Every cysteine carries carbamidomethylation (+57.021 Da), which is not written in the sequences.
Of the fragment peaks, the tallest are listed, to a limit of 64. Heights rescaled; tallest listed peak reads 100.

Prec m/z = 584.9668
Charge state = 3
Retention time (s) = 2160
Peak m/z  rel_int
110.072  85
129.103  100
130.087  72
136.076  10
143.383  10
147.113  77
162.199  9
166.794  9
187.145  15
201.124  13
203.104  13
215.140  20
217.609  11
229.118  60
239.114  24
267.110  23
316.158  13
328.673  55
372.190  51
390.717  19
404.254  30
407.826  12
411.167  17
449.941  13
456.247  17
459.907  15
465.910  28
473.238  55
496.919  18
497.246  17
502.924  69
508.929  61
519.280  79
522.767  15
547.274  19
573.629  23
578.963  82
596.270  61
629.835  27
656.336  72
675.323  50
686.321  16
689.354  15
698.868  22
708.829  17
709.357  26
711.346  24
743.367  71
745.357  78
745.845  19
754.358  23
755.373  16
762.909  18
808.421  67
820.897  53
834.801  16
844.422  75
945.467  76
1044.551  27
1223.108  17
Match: LDEHTLVTTSHDASVK - very strong, 99%
Mods: none
Chemical formula: C74H121N21O28
Calculated mass: 1751.8690 Da
Intensity explained: 76%
Cleavages seen: 13 of 15
Protein's organism: Homo sapiens
Order not shown by the fragments: E3-H4, A13-S14
Assigned peaks: {"129.10": "y1-H2O", "110.07": "immonium H", "578.96": "parent-H2O^3+", "519.28": "y5", "745.36": "b14-H2O^2+", "147.11": "y1", "945.47": "y9", "844.42": "y8", "130.09": "y1-NH3", "656.34": "y6", "743.37": "y7", "808.42": "b7", "508.93": "y14^3+", "596.27": "b5", "229.12": "b2", "328.67": "y6^2+", "473.24": "y9^2+", "372.19": "y7^2+", "675.32": "b12^2+", "404.25": "y4", "1044.55": "y10", "629.84": "y12^2+", "709.36": "b6", "239.11": "internal HT", "267.11": "internal EH", "754.36": "b14^2+", "215.14": "internal TL", "547.27": "y15^3+", "411.17": "internal SHDA", "187.15": "internal TL-CO", "689.35": "y13-H2O^2+", "522.77": "y10^2+", "201.12": "a2", "203.10": "internal TT"}

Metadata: The specimen is from Homo sapiens. Fragmentation = HCD.